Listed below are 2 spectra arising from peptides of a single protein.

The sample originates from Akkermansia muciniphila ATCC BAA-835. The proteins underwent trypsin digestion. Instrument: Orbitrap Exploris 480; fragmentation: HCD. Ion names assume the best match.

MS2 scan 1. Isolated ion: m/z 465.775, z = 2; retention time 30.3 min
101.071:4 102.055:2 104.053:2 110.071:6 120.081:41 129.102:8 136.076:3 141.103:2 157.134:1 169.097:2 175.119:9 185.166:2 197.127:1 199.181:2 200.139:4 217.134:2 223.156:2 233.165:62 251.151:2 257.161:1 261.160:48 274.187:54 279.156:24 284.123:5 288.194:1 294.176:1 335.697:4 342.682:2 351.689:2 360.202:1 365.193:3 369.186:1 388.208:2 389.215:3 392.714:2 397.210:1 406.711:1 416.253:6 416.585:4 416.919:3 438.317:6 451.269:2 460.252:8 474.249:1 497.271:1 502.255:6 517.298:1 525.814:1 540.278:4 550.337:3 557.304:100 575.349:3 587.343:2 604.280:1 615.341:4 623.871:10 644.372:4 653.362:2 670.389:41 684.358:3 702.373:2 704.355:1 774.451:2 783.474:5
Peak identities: 175.119 = y1 +R, 274.187 = y2 +V, 389.215 = y3 +D, 460.252 = y4 +A, 557.304 = y5 +P, 279.156 = y5^2, 670.389 = y6 +L, 335.697 = y6^2, 783.474 = y7 +L, 261.160 = b2 +FL, 257.161 = y2-NH3, 540.278 = y5-NH3, 653.362 = y6-NH3, 233.165 = a2, 141.103 = int(PA-CO), 169.097 = int(PA), 284.123 = int(PAD), 397.210 = int(LPAD), 120.081 = F immonium
Suggested sequence: FLLPADVR (99%)

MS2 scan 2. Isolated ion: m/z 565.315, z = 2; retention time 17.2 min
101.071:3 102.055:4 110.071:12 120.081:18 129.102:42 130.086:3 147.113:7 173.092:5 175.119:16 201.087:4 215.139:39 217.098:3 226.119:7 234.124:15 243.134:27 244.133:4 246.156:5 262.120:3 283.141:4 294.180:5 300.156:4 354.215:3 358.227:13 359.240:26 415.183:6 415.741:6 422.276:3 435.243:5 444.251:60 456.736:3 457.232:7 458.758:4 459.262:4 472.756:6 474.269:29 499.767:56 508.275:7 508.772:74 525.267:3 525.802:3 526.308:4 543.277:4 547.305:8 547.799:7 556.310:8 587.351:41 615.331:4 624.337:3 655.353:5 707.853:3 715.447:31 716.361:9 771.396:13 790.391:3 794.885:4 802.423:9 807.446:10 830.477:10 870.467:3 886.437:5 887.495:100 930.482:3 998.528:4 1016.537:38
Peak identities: 175.119 = y1 +R, 246.156 = y2 +A, 359.240 = y3 +L, 474.269 = y4 +D, 587.351 = y5 +L, 294.180 = y5^2, 715.447 = y6 +K, 358.227 = y6^2, 830.477 = y7 +D, 415.741 = y7^2, 887.495 = y8 +G, 444.251 = y8^2, 1016.537 = y9 +E, 508.772 = y9^2, 243.134 = b2 +IE, 300.156 = b3 +G, 415.183 = b4 +D, 543.277 = b5 +K, 771.396 = b7 +LD, 870.467 = y8-NH3, 435.243 = y8-H2O^2, 998.528 = y9-H2O, 499.767 = y9-H2O^2, 525.267 = b5-H2O, 215.139 = a2, 556.310 = precursor-H2O^2, 102.055 = E immonium
Suggested sequence: IEGDKLDLAR (99%)

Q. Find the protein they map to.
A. Phosphoglycerate kinase (pgk, B2UKW8).

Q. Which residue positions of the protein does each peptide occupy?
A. IEGDKLDLAR (239-248), FLLPADVR (261-268).

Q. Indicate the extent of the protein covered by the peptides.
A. 18 of the 403 residues, or 4%.